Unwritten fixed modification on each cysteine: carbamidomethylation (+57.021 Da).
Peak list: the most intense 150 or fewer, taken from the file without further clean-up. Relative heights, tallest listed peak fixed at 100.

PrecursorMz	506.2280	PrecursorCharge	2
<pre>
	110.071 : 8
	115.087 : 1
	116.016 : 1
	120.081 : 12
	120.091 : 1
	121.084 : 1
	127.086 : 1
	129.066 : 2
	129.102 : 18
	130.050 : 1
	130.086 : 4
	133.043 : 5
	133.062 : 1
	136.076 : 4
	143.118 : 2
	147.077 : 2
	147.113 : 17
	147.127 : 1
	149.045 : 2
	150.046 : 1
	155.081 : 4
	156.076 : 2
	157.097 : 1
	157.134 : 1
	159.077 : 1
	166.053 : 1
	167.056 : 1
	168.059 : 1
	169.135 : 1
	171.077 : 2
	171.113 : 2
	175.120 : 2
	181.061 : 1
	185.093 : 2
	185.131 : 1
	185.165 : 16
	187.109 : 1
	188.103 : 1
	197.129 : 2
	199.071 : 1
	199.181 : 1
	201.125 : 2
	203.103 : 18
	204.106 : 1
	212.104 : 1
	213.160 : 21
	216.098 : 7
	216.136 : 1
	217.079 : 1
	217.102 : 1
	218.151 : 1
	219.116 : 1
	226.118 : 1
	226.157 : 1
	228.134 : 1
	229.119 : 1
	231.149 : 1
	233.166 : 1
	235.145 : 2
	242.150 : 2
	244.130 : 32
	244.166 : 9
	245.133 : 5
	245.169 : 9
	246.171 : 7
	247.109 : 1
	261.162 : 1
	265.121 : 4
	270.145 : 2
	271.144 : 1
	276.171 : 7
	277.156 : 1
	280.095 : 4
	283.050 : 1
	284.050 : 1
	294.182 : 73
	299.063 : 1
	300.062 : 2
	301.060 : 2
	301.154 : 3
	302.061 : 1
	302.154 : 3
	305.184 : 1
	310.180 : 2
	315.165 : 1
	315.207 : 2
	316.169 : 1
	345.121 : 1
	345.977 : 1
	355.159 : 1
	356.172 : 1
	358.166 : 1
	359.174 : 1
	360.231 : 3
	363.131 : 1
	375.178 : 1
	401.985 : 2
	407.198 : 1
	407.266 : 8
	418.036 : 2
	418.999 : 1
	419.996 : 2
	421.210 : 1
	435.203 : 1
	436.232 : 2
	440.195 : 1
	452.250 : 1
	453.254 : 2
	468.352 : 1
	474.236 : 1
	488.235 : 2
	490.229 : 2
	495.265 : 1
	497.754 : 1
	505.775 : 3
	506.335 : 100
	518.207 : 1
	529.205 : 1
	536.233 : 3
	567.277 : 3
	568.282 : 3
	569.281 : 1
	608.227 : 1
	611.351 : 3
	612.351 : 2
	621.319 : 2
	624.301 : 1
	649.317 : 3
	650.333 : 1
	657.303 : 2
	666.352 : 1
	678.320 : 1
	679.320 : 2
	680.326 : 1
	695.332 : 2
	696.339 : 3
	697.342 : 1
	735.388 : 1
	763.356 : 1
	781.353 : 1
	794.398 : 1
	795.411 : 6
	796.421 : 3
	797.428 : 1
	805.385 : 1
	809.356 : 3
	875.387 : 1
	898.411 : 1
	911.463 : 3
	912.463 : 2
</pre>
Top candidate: KYEDICPS 40%
Interpreted peaks: 133.043 = immonium C(cam), 136.076 = immonium Y, 185.093 = y2-18, 203.103 = y2, 204.106 = y2 M+1, 345.121 = y3-18, 363.131 = y3, 421.210 = b3, 536.233 = b4, 621.319 = a5, 649.317 = b5, 781.353 = a6, 809.356 = b6

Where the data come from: Origin (species): Danio rerio. Sample conditions: material: gut; genotype: wild type. Proteins were subjected to digestion with trypsin. Instrument used: Orbitrap Exploris 480. Fragmentation used: HCD.